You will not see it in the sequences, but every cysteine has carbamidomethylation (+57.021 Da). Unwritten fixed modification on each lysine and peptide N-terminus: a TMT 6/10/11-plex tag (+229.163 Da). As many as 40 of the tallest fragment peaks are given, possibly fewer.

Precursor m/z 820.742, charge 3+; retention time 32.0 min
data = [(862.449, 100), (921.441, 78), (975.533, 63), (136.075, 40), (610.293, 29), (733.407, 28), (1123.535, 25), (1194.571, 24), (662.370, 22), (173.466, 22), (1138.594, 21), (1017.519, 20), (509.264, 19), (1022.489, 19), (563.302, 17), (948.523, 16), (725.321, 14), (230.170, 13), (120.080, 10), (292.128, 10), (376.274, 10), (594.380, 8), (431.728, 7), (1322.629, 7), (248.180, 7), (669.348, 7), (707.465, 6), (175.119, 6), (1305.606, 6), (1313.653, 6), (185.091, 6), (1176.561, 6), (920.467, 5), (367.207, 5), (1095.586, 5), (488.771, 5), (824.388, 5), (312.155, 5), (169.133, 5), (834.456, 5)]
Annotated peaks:
ion	m/z
y1 +R	175.119
y6	610.293
y7 +D	725.321
y8 +V	824.388
y9 +P	921.441
y10 +T	1022.489
y11 +T	1123.535
y12 +A	1194.571
y13 +Q	1322.629
b3 +AFD	563.302
b4 +V	662.370
b5 +A	733.407
b6 +E	862.449
b7 +L	975.533
b8 +Y	1138.594
y12-H2O	1176.561
y13-NH3	1305.606
a6	834.456
internal YQ	292.128
internal PVD	312.155
imm F	120.080
imm Y	136.075
tag ion	230.170
Best match: AFDVAELYQATTPVDYASGGR (firm)
Formula: C107[13C]4H167N26[15N]O36
Explained intensity: 78%
Cleavages seen: 14 of 20
Species: Chaetomium thermophilum
Order taken from the database: A1-D3, Y16-G20

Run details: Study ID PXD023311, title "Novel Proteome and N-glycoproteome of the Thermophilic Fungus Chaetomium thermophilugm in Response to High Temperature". In terms of species, the sample is from Thermochaetoides thermophila. Sample conditions: strain: CGMCC 3.17990; material: mycelium; medium: CCM medium; time: 3 days growth; temperature: 30, 50 and 55 °C mixed in one TMT set; fraction: 2. Proteins were cut into peptides with trypsin. Acquisition: HCD on Q Exactive Plus.